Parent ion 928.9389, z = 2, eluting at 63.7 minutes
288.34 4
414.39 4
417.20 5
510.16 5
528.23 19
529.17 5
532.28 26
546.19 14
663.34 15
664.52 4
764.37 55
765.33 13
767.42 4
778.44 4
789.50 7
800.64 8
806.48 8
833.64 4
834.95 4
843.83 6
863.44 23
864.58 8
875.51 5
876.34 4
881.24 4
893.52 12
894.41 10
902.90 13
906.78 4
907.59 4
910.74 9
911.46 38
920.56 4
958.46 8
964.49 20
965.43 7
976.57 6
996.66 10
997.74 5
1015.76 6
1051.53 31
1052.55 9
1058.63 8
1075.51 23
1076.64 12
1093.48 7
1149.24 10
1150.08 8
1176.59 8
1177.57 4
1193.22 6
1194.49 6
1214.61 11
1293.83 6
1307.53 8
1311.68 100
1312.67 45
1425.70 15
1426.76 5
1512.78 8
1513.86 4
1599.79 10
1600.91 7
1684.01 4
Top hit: (+57.02)-ISSSNPYSTVTMDELR
Estimated confidence: likely
Neutral mass: 1855.863 Da
Marked peaks: 288.34 y2+, 417.20 y3+, 528.23 b5-H2O+, 532.28 y4+, 546.19 b5+, 663.34 y5+, 664.52 y5+ isotope, 764.37 y6+, 765.33 y6+ isotope, 778.44 a7+, 789.50 b7-NH3+, 800.64 y14++, 806.48 b7+, 834.95 y15-H2O++, 843.83 y15++, 863.44 y7+, 864.58 y7+ isotope, 875.51 b8-H2O+, 893.52 b8+, 964.49 y8+, 965.43 y8+ isotope, 976.57 b9-H2O+, 1051.53 y9+, 1052.55 y9+ isotope, 1075.51 b10-H2O+, 1076.64 b10-H2O+ isotope, 1093.48 b10+, 1176.59 b11-H2O+, 1194.49 b11+, 1214.61 y10+, 1307.53 b12-H2O+, 1311.68 y11+, 1312.67 y11+ isotope, 1425.70 y12+, 1426.76 y12+ isotope, 1512.78 y13+, 1513.86 y13+ isotope, 1599.79 y14+, 1600.91 y14+ isotope

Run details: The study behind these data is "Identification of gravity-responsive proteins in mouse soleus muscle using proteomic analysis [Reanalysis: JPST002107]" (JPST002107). Biological source: Mus musculus. Proteomic study of mouse soleus muscle under altered gravity (spaceflight, hypergravity and hindlimb unloading) to find gravity-responsive proteins linked to muscle and bone loss. Muscles from male C57BL/6J mice were analysed against matched controls, and soluble and insoluble protein fractions appear to have been measured separately. The sample: strain: C57BL/6J; material: soleus muscle; treatment: hypergravity. Proteolysis: trypsin. The measurements were made on LTQ Orbitrap Elite. Expect fragment mass errors of up to 0.5 m/z.